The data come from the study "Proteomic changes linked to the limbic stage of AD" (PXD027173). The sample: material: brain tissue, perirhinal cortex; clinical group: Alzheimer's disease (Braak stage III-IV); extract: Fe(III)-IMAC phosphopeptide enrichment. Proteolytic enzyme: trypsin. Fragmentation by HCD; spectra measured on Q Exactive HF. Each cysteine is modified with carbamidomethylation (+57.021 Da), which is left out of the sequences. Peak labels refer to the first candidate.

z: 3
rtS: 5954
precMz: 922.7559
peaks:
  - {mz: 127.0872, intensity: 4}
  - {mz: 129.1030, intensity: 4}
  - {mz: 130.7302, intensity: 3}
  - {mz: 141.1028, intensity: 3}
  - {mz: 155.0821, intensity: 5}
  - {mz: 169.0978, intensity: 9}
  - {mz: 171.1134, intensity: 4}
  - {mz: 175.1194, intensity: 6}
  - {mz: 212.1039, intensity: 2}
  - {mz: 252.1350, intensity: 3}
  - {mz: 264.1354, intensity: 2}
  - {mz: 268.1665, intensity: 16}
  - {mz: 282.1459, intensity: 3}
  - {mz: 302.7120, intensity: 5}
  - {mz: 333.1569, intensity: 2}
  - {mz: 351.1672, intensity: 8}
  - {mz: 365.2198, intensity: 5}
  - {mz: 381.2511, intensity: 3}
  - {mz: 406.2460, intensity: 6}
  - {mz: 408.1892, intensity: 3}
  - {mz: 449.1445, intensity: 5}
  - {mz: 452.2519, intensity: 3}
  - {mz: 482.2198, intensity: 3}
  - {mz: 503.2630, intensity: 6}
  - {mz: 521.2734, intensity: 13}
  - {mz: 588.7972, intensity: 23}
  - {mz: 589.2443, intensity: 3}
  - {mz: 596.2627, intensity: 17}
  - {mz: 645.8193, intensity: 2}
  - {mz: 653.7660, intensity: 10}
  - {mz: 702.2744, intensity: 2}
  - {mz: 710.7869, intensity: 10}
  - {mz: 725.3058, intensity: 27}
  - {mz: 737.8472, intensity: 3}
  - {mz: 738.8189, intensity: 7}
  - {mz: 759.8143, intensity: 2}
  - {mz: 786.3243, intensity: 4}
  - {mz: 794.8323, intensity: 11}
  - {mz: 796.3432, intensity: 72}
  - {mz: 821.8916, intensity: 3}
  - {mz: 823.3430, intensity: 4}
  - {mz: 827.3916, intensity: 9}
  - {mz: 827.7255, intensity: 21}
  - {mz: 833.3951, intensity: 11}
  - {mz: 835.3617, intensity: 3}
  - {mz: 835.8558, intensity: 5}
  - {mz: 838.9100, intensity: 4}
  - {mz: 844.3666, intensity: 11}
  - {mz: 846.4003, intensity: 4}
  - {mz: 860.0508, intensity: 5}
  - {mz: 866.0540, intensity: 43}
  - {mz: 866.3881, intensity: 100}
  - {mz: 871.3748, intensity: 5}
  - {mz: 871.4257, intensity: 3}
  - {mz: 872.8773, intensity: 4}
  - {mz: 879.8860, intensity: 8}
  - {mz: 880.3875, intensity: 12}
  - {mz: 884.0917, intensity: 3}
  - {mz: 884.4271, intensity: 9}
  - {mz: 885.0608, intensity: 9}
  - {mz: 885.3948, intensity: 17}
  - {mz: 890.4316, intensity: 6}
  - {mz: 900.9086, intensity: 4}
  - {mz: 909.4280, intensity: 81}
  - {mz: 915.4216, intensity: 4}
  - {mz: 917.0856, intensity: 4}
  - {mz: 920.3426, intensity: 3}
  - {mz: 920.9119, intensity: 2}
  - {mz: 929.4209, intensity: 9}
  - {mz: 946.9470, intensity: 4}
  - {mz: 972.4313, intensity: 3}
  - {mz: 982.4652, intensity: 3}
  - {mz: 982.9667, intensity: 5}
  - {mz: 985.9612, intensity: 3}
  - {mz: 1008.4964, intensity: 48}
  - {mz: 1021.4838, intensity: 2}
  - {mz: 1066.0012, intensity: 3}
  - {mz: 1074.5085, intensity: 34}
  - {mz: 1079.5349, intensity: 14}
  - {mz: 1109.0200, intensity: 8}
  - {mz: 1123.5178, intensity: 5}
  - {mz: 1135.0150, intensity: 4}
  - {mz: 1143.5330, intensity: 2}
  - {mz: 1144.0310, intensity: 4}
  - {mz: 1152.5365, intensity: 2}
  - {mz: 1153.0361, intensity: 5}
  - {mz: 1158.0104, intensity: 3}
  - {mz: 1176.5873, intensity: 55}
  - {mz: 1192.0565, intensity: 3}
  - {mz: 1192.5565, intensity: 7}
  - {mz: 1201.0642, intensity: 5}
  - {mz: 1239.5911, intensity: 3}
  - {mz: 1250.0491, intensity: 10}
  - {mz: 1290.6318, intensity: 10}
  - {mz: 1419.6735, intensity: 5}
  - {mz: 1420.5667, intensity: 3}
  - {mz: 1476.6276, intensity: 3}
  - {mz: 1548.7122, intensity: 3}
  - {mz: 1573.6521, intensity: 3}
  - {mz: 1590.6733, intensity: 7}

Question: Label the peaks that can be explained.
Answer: [(175.1194, "y1"), (482.2198, "y3"), (596.2627, "y4"), (725.3058, "y5"), (796.3432, "y6"), (909.4280, "y7"), (1008.4964, "y8"), (1079.5349, "y9"), (1176.5873, "y10"), (588.7972, "y10^2+"), (1290.6318, "y11"), (645.8193, "y11^2+"), (1419.6735, "y12"), (1548.7122, "y13"), (838.9100, "y14^2+"), (946.9470, "y16^2+"), (982.4652, "y17^2+"), (1074.5085, "y19^2+"), (1158.0104, "y20^2+"), (1250.0491, "y22^2+"), (866.0540, "y23^3+"), (885.0608, "y24^3+"), (171.1134, "b2"), (268.1665, "b3"), (365.2198, "b4"), (452.2519, "b5"), (1476.6276, "b14"), (738.8189, "b14^2+"), (1590.6733, "b15"), (844.3666, "b16^2+"), (879.8860, "b17^2+"), (929.4209, "b18^2+"), (985.9612, "b19^2+"), (1021.4838, "b20^2+"), (1066.0012, "y19-NH3^2+"), (1109.0200, "y20-H3PO4^2+"), (1152.5365, "y21-H3PO4^2+"), (1201.0642, "y22-H3PO4^2+"), (521.2734, "b6-H3PO4"), (1573.6521, "b15-NH3"), (835.3617, "b16-H2O^2+"), (835.8558, "b16-NH3^2+"), (871.3748, "b17-NH3^2+"), (920.9119, "b18-NH3^2+"), (917.0856, "parent-NH3^3+"), (127.0872, "internal-GP-CO"), (141.1028, "internal-PA-CO"), (155.0821, "internal-GP"), (169.0978, "internal-PA"), (212.1039, "internal-NP"), (252.1350, "internal-GPP"), (264.1354, "internal-PPS-H2O"), (282.1459, "internal-PPS"), (381.2511, "internal-PAVL"), (449.1445, "internal-PPSS[+79.9663]"), (866.3881, "y23^3+ iso1"), (880.3875, "b17^2+ iso1"), (885.3948, "y24^3+ iso1"), (982.9667, "y17^2+ iso1"), (1153.0361, "y21-H3PO4^2+ iso1")]

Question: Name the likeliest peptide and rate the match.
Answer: IGPPSS[+79.9663]PSATDKEENPAVLAENCFR, 99%